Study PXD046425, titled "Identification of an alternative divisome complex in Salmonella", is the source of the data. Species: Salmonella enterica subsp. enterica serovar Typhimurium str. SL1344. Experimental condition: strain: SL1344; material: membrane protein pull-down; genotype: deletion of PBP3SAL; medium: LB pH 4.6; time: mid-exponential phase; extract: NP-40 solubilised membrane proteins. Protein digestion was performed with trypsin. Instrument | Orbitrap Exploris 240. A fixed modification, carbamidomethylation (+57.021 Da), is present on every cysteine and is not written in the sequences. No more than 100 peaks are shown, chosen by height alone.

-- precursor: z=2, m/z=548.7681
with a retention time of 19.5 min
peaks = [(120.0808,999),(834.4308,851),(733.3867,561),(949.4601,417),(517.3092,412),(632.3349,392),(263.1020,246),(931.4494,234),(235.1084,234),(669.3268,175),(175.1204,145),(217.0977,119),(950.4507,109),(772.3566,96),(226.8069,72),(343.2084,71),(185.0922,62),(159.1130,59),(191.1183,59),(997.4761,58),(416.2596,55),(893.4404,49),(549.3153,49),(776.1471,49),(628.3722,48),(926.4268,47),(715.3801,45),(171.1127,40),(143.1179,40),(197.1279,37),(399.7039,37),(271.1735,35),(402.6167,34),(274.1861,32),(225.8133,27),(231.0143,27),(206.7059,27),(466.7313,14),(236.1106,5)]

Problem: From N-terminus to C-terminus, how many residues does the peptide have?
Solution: Number of residues: 9.

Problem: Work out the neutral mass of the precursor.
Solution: 1095.522 Da, from (m/z − 1.00728) × 2.

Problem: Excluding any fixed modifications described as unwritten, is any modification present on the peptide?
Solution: None to report.

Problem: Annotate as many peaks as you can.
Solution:
- Imm-F, 120.0808
- y1, 175.1204
- a2, 235.1084
- a2 13C, 236.1106
- b2, 263.1020
- y2-NH3, 271.1735
- y3, 416.2596
- y4, 517.3092
- y5, 632.3349
- y6-H2O, 715.3801
- y6, 733.3867
- y7, 834.4308
- y8-H2O, 931.4494
- y8, 949.4601

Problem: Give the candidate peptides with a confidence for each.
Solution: FDTTDTQLR (99%)

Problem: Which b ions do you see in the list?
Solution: b2.

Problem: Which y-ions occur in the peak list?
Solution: y1, y3, y4, y5, y6, y7 and y8.

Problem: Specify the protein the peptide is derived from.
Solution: Protein translocase subunit SecD (secD, A0A0H3NDK6, Salmonella typhimurium), residues 78 to 86; the same sequence is also encoded elsewhere (other genes: 4).

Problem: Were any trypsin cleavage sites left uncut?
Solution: It has none.